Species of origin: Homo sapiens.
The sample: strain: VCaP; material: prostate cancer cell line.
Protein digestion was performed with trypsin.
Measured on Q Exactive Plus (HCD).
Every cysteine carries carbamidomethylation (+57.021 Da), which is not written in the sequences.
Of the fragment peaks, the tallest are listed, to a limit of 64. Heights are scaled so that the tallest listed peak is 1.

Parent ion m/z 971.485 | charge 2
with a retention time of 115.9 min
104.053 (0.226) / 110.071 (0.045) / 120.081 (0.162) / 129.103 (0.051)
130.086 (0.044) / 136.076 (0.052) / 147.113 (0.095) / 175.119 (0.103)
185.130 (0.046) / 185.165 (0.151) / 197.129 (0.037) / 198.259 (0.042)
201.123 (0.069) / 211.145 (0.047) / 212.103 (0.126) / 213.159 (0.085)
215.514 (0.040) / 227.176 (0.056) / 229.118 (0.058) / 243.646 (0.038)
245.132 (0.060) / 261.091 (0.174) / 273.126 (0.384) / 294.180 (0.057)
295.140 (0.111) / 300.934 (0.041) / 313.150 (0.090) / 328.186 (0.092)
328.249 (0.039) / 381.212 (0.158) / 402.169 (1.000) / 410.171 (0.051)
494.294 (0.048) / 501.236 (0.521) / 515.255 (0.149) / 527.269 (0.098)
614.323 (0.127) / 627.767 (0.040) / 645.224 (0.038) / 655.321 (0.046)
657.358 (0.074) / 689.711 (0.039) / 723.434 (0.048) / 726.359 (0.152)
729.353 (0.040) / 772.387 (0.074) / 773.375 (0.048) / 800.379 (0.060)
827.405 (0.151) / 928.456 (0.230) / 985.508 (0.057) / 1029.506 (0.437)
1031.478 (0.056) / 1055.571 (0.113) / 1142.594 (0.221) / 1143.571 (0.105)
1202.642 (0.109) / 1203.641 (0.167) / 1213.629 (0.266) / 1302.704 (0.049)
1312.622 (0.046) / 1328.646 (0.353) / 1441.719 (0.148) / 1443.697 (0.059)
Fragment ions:
104.053	Imm-M
110.071	Imm-H
175.119	y1
185.130	int AI
185.165	int VI-CO
201.123	int EV-CO
213.159	int VI
229.118	int EV
245.132	a2
261.091	int ME
273.126	b2
328.186	int VID
402.169	b3
501.236	b4
515.255	y9(2+)
527.269	y4
614.323	b5
655.321	y5
726.359	y6
729.353	b6
772.387	a7
800.379	b7
827.405	y7
928.456	y8
1029.506	y9
1142.594	y10
1213.629	y11
1328.646	y12
1441.719	y13
Proposed sequence: [Formyl]-IMEVIDAITTTAQSHQR, probability 90%
Mods: formylation on the N-terminus
Chemical formula: C81H136N24O29S
Share of listed intensity explained: 70%
Bonds covered: 13 of 16
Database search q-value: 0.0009
Species: Homo sapiens
Precursor neutral mass: 1940.955 Da